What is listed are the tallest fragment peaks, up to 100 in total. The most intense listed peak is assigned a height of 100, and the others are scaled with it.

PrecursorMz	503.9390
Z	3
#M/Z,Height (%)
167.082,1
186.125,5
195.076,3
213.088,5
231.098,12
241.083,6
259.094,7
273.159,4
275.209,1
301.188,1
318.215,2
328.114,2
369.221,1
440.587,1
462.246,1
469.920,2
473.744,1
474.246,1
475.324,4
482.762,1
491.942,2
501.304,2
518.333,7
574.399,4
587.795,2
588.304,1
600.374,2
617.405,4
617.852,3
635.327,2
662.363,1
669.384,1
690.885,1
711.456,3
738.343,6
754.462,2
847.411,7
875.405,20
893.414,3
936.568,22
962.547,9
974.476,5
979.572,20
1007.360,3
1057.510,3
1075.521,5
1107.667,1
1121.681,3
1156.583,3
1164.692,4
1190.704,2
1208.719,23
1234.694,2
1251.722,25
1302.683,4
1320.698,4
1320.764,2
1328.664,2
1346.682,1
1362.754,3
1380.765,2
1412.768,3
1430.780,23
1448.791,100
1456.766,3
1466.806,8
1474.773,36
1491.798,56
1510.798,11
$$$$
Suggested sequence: EESGKPGAHVTVK[+43.0058]K
Estimated probability: 0.90
Alternatives: none
Modified residues: carbamylation on K13
Molecular formula: C64H108N20O22
Precursor error: +0.3 ppm
Intensity explained: 32%
Backbone bonds with an ion: 9 of 13
Labelled peaks: a2+ = 231.098, b2-H2O+ = 241.083, b2+ = 259.094, int(SGK) = 273.159, y2-NH3+ = 301.188, y2+ = 318.215, b3-H2O+ = 328.114, y6-NH3++ = 369.221, int(PGAHV) = 462.246, y4-NH3+ = 501.304, y4+ = 518.333, b12-H2O++ = 587.795, y5-NH3+ = 600.374, y5+ = 617.405, y12-NH3++ = 617.852, y13++ = 690.885, b8-H2O+ = 738.343, y6+ = 754.462, b9-H2O+ = 875.405, b9+ = 893.414, y9-NH3+ = 962.547, b10-H2O+ = 974.476, y9+ = 979.572, b11-H2O+ = 1075.521, y10+ = 1107.667, y11+ = 1164.692, y12-NH3+ = 1234.694, y12+ = 1251.722, b13-NH3+ = 1346.682, y13-H2O+ = 1362.754, y13+ = 1380.765

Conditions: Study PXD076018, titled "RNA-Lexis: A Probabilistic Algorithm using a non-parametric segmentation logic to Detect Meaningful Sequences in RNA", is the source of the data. Sample: Homo sapiens. The study presents a statistical segmentation method to find variable-length functional sequence motifs in long non-coding RNAs. Mass spectrometry was used to identify proteins bound in RNA pull-down assays with GC-rich motifs of the lncRNA SNHG14. Six pull-down samples were run. The protease used was trypsin. Mass spectrometer used: Orbitrap Exploris 480. The peak lists were processed by MaxQuant, which moves fragments of known charge to their 1+ m/z.